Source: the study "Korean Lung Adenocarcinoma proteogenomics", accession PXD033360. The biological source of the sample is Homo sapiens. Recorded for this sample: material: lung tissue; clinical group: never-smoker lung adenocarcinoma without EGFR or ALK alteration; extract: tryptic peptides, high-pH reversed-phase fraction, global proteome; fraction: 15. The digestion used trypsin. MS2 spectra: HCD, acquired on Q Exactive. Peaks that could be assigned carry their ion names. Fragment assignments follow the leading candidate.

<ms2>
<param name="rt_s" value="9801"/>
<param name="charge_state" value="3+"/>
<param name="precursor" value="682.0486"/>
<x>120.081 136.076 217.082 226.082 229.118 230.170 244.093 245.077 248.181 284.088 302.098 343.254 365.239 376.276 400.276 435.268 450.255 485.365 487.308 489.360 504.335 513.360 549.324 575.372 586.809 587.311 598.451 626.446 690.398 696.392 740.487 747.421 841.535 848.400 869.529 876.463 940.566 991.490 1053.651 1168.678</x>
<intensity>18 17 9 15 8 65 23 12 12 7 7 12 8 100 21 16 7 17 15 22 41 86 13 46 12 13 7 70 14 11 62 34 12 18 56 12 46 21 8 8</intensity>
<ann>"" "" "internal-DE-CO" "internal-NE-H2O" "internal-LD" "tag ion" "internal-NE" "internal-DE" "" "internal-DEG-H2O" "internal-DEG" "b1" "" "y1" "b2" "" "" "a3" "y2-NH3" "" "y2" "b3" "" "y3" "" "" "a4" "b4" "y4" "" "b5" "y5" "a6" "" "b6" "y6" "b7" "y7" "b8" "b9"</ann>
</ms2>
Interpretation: [TMT6plex]-IGLINEALDEGDAQK[TMT6plex] - 0.99
Chemical formula: C83[13C]8H152N20[15N]2O30 | Monoisotopic mass: 2043.1254 Da | Mass error: -0.7 ppm | Share of listed intensity explained: 83% | Cleavages seen: 14 of 14 | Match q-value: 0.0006 | Protein: Ras GTPase-activating-like protein IQGAP1 (IQGAP1, P46940) | Protein's organism: Homo sapiens | Residues the ladder does not order: none